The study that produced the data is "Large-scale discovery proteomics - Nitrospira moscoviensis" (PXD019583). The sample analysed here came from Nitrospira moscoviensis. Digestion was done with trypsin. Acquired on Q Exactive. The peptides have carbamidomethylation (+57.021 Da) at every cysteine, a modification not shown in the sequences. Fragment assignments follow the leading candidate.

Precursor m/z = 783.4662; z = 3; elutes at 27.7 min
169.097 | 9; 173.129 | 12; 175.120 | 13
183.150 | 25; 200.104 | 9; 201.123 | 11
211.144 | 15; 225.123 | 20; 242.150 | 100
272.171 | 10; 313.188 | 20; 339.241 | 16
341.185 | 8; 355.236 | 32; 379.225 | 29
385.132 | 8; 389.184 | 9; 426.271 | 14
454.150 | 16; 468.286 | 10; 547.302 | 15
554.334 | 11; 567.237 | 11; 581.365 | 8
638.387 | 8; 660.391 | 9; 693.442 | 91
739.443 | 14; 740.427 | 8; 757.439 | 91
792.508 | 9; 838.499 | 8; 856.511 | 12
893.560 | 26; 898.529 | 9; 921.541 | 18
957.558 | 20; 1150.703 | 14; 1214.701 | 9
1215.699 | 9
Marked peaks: {"b2": 242.150, "y6-CH4SO": 693.442, "y6": 757.439, "b3": 355.236, "y6++": 379.225, "y8-CH4SO": 893.560, "int. PI-CO": 183.150, "int. QLA": 313.188, "y8": 957.558, "b2-NH3": 225.123, "int. PIK": 339.241, "int. PI": 211.144, "y4": 547.302, "b4": 426.271, "y11-CH4SO": 1150.703, "y1": 175.120, "int. TV-CO": 173.129, "y7": 856.511, "b5": 554.334, "int. TV": 201.123, "int. PIKE": 468.286, "y2": 272.171, "y11 13C": 1215.699, "int. AQ": 200.104, "y11": 1214.701, "y7-CH4SO": 792.508, "y5": 660.391, "int. PIKEL": 581.365, "int. PIKELG": 638.387}
Possible identities: {"IQLAQPIKELGTVTVPIKM(+15.99)PR": 0.99}
Mods: oxidation on M19; Chemical formula: C106H186N28O29S; Precursor mass error: +4.5 ppm; Backbone bonds with an ion: 12 of 20; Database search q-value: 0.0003; Source protein: Large ribosomal subunit protein bL9 (rplI, A0A0K2G6G8); Protein's organism: Nitrospira moscoviensis